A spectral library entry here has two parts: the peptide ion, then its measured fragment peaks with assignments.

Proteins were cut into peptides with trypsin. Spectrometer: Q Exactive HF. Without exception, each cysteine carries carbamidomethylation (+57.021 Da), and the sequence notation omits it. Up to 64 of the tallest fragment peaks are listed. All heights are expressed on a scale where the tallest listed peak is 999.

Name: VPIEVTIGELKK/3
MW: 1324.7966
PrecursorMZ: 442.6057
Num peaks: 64
120.081 429
129.102 299 y1-H2O
130.065 75
130.086 90 y1-NH3
136.076 48
143.118 999
147.113 198 y1
165.102 100
169.133 54 a2
171.113 304
173.129 480
175.087 90
175.119 82
183.149 232
186.087 54
197.128 62 b2
201.123 87
211.144 120
215.139 52
217.097 59
230.113 49
235.107 978
242.150 56
242.185 77
243.132 55
260.197 100
263.102 211
275.208 49 y2
287.681 59 y5^2
308.105 97
317.217 67
321.652 73
340.186 122
343.143 47
361.154 67
388.290 69 y3
409.582 138 y11^3
439.256 128 b4
478.267 74
488.759 45
522.292 89
527.359 242
538.327 65 b5
540.304 94
544.319 104
549.307 162
562.292 47
574.356 369 y5
613.871 101 y11^2
620.343 338
621.347 372
639.370 50 b6
641.398 103
670.291 91
687.439 65 y6
703.397 75
712.436 372
715.440 48
719.870 60
720.368 62
788.486 83 y7
816.482 97
887.553 56 y8
1016.604 87 y9
How sure: 99%

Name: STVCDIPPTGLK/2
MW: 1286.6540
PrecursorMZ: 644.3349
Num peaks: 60
101.072 28
102.055 20
110.072 58
116.071 22
117.103 27
120.081 90
121.594 18
129.102 289 y1-H2O
130.086 68 y1-NH3
133.043 111 Imm-C(cam)
136.076 244
143.081 30
143.118 26 internal-GL-CO
147.113 116 y1
157.133 105
161.092 83 a2
171.077 105 b2-H2O
171.113 19 internal-GL
173.129 58 internal-TV-CO
175.119 85
185.128 57
189.087 172 b2
201.123 50 internal-TV
219.112 29
225.123 21
226.119 22
230.081 94
260.106 65 internal-VC
261.157 24
270.144 229 b3-H2O
276.065 153 internal-CD
284.124 26
288.155 21 b3
292.128 25
305.182 18
317.216 20 y3
357.176 21
361.153 29 internal-TVC
375.133 160 internal-VCD
389.148 86 internal-CDI
420.192 17
460.223 17
466.266 30 internal-PPTGL
484.275 105
500.758 23 y9^2
515.320 112 y5
545.206 18 b5-H2O
563.212 28 b5
594.359 79 y6-H2O
612.372 999 y6
635.330 24 prec-H2O^2
725.452 179 y7
733.390 23
825.496 21
840.478 192 y8
976.401 75
1000.510 310 y9
1099.582 66 y10
1102.609 22
1161.510 19
How sure: 99%

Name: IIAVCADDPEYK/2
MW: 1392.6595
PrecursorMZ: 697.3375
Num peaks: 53
101.071 68
102.055 53 Imm-E
110.071 93
120.081 183
129.102 512 y1-H2O
130.086 75 y1-NH3
133.043 125 Imm-C(cam)
136.076 315 Imm-Y
143.118 166 internal-AV-CO
147.113 229 y1
157.133 39 internal-IA-CO
158.827 45
171.112 62 internal-AV
175.119 175
183.150 56
185.129 78 internal-IA
185.165 66
199.181 999 a2
201.124 53
214.968 60
215.139 47
226.118 38
227.175 762 b2
244.165 45
265.923 38
284.195 53 internal-IAV
298.213 485 b3
302.525 62
310.175 219 y2
311.174 46
397.280 42 b4
462.128 49 internal-CADD
489.271 45
499.200 71 y8^2
518.264 41 y4-H2O
531.772 65
536.272 717 y4
580.299 370
640.817 43
651.298 165 y5
729.422 44
766.323 141 y6
837.358 227 y7
846.424 75
851.272 46
895.395 65
944.488 42
959.515 58
997.392 445 y8
1063.524 49
1096.465 234 y9
1113.557 44
1167.501 536 y10
How sure: 99%